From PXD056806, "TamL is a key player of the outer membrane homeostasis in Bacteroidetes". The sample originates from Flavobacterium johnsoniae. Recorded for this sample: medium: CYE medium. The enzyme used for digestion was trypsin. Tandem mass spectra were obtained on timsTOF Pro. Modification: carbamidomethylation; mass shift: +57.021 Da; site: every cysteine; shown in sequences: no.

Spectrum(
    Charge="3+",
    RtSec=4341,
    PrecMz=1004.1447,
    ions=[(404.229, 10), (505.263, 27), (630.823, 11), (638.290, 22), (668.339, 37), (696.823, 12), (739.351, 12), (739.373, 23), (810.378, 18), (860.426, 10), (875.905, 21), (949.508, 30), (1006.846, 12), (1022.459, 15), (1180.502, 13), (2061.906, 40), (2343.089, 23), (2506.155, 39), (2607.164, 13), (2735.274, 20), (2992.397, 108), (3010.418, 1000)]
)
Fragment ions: 404.229 (y3 +QTR); 505.263 (y4 +T); 668.339 (y5 +Y); 739.373 (y6 +A); 949.508 (y8 +PL); 638.290 (b12++); 2061.906 (b19); 2343.089 (b22 +PLA); 2506.155 (b23 +Y); 2607.164 (b24 +T); 2735.274 (b25 +Q); 630.823 (y11-H2O++); 810.378 (y14-NH3++); 1022.459 (b19-H2O++); 3010.418 (precursor)
Sequences that fit: {"DAN(-nh3)GHYYGISTIVTQENTNPLAYTQTR": 0.15, "DANGHYYGISTIVTQEN(-nh3)TNPLAYTQTR": 0.10, "DANGHYYGISTIVTQENTN(-nh3)PLAYTQTR": 0.10}